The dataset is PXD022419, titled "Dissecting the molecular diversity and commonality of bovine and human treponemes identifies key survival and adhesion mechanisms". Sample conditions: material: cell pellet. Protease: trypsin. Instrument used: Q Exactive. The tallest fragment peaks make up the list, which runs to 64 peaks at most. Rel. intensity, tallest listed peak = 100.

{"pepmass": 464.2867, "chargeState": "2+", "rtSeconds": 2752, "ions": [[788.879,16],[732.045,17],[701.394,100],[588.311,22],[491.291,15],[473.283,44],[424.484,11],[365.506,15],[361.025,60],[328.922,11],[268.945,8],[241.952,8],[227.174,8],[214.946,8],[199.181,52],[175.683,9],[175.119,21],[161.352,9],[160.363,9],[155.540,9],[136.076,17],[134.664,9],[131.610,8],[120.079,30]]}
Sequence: ILLDNIAR (confidence 99%)
Molecular formula: C41H74N12O12
Error: +4.2 ppm
Explained intensity: 48%
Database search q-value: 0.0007
Fragment matches:
175.119: y1
199.181: a2
227.174: b2
473.283: y4
588.311: y5
701.394: y6